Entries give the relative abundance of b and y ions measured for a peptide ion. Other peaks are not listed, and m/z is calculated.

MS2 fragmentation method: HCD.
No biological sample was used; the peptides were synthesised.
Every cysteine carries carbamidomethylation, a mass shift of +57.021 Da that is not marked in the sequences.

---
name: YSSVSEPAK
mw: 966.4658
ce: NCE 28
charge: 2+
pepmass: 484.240
msms:
  717.38: 1000  # y7
  531.28: 510  # y5
  804.41: 510  # y8
  315.20: 490  # y3
  251.10: 470  # b2
  630.35: 190  # y6
  147.11: 50  # y1
  444.25: 50  # y4
  338.13: 40  # b3
  218.15: 20  # y2
  359.19: 10  # y7++
  402.71: 10  # y8++
  437.20: 10  # b4

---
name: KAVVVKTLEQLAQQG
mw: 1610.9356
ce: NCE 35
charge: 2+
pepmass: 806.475
msms:
  398.28: 1000  # b4
  497.34: 988  # b5
  204.10: 712  # y2
  299.21: 538  # b3
  968.61: 300  # b9
  1096.67: 263  # b10
  1280.79: 263  # b12
  1209.76: 237  # b11
  200.14: 225  # b2
  332.16: 225  # y3
  625.44: 225  # b6
  726.49: 188  # b7
  839.57: 138  # b8
  605.38: 125  # b11++
  548.84: 88  # b10++
  403.19: 62  # y4
  640.90: 62  # b12++
  704.93: 62  # b13++
  1408.85: 62  # b13

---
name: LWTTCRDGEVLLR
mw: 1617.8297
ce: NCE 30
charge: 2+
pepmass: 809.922
msms:
  175.12: 1000  # y1
  686.42: 850  # y6
  933.42: 690  # b7
  500.36: 460  # y4
  1119.49: 420  # b9
  300.17: 330  # b2
  1444.73: 300  # b12
  1331.64: 250  # b11
  1218.56: 220  # b10
  609.78: 150  # b10++
  288.20: 120  # y2
  401.22: 60  # b3
  401.29: 60  # y3
  560.25: 60  # b9++
  753.38: 60  # y12++
  660.34: 50  # y11++
  559.29: 40  # y9++
  818.40: 40  # b6

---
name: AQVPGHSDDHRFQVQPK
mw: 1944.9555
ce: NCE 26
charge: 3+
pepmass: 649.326
msms:
  824.40: 1000  # y14++
  200.10: 380  # b2
  520.29: 290  # y8++
  873.94: 170  # y15++
  299.17: 100  # b3
  907.39: 70  # b9
  244.17: 60  # y2
  851.91: 50  # b15++
  775.88: 40  # y13++
  678.84: 30  # y11++
  147.11: 20  # y1
  577.81: 20  # y9++
  747.37: 20  # y12++
  1039.58: 20  # y8

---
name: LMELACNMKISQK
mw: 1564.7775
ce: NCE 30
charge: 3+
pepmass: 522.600
msms:
  661.33: 1000  # y11++
  540.27: 490  # y9++
  596.81: 490  # y10++
  726.85: 420  # y12++
  245.13: 260  # b2
  504.75: 220  # y8++
  362.20: 190  # y3
  1079.53: 190  # y9
  1008.50: 170  # y8
  147.11: 160  # y1
  374.17: 140  # b3
  848.47: 120  # y7
  475.29: 100  # y4
  603.38: 90  # y5
  275.17: 50  # y2
  734.42: 50  # y6
  1091.50: 20  # b9
  424.74: 10  # y7++

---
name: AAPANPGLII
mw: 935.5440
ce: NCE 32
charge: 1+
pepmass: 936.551
msms:
  512.34: 1000  # y5
  692.37: 240  # b8
  794.48: 160  # y8
  425.21: 140  # b5
  240.13: 110  # b3
  805.46: 100  # b9
  579.29: 80  # b7
  245.19: 70  # y2
  626.39: 70  # y6
  311.17: 50  # b4
  358.27: 10  # y3

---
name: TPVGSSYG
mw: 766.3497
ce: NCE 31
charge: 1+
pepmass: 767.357
msms:
  355.20: 1000  # b4
  199.11: 820  # b2
  298.18: 720  # b3
  666.31: 720  # y7
  239.10: 530  # y2
  529.26: 400  # b6
  442.23: 300  # b5

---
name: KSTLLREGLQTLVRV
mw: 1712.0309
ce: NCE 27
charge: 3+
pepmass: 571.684
msms:
  792.98: 1000  # y14++
  749.46: 370  # y13++
  642.39: 100  # y11++
  698.94: 100  # y12++
  587.39: 70  # y5
  216.13: 40  # b2
  563.83: 40  # b10++
  585.85: 40  # y10++
  715.45: 40  # y6
  798.48: 40  # b14++
  118.09: 20  # y1
  373.26: 20  # y3
  486.34: 20  # y4
  499.80: 20  # b9++
  670.90: 20  # b12++
  614.36: 10  # b11++

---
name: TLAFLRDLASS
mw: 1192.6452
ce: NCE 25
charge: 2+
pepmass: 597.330
msms:
  979.52: 1000  # y9
  215.14: 840  # b2
  193.08: 610  # y2
  1001.58: 560  # b9
  908.48: 350  # y8
  286.18: 320  # b3
  761.42: 210  # y7
  930.54: 210  # b8
  648.33: 130  # y6
  501.29: 120  # b9++
  264.12: 90  # y3
  465.77: 90  # b8++
  544.81: 90  # b10++
  106.05: 80  # y1
  433.24: 70  # b4
  490.26: 50  # y9++
  817.46: 50  # b7
  1088.61: 50  # b10
  702.43: 40  # b6
  409.23: 20  # b7++
  454.75: 20  # y8++
  546.33: 20  # b5
  546.81: 20  # y10++
  1092.60: 10  # y10

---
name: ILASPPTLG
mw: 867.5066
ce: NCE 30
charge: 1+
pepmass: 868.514
msms:
  387.22: 1000  # y4
  482.30: 660  # b5
  680.40: 160  # b7
  793.48: 110  # b8
  189.12: 80  # y2
  290.17: 80  # y3
  579.35: 80  # b6

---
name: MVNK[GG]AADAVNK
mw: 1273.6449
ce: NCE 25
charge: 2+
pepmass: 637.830
msms:
  522.78: 1000  # y9++
  688.36: 660  # y7
  1044.54: 590  # y9
  617.33: 410  # y6
  261.16: 380  # y2
  231.12: 260  # b2
  546.29: 260  # y5
  1014.50: 260  # b9
  587.30: 250  # b4
  431.26: 220  # y4
  930.50: 220  # y8
  658.33: 180  # b5
  572.31: 170  # y10++
  345.16: 140  # b3
  147.11: 110  # y1
  729.37: 110  # b6
  844.40: 110  # b7
  465.75: 100  # y8++
  360.22: 90  # y3
  1128.55: 90  # b10
  915.44: 60  # b8
  458.22: 40  # b8++